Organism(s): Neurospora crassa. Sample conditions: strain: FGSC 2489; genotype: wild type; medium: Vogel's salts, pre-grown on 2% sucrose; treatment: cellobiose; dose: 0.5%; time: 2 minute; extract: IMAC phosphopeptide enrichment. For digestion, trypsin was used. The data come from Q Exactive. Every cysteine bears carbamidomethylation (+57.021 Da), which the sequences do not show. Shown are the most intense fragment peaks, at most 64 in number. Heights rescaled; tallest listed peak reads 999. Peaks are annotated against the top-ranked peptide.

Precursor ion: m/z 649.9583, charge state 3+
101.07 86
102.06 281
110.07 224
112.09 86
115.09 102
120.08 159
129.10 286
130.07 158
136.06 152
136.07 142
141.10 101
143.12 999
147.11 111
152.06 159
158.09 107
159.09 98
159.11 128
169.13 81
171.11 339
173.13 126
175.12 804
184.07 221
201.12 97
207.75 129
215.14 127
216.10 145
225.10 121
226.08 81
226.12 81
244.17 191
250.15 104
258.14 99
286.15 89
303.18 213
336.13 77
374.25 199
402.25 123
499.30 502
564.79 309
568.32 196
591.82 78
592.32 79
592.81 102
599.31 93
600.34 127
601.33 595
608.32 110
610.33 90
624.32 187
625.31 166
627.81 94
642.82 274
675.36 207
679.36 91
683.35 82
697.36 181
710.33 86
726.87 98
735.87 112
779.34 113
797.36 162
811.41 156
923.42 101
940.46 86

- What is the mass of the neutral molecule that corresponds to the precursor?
  Evaluating 3 × (m/z − 1.00728) gives 1946.853 Da.

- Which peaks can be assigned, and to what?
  [(175.12, "y1 +R"), (303.18, "y2 +Q"), (402.25, "y3 +V"), (499.30, "y4 +P"), (250.15, "y4++"), (171.11, "b2 +GL"), (710.33, "b6"), (797.36, "b7 +S"), (158.09, "y1-NH3"), (286.15, "y2-NH3"), (568.32, "y5-H3PO4"), (697.36, "y6-H3PO4"), (811.41, "y7-H3PO4"), (940.46, "y8-H3PO4"), (779.34, "b7-H2O"), (143.12, "a2"), (173.13, "internal-SI-CO"), (201.12, "internal-SI"), (225.10, "internal-SH"), (101.07, "imm. Q"), (102.06, "imm. E"), (110.07, "imm. H"), (112.09, "imm. R-NH3"), (159.09, "imm. W")]

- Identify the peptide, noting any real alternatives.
  GLESHWSIENES[Phospho]PVQR, very high, 99%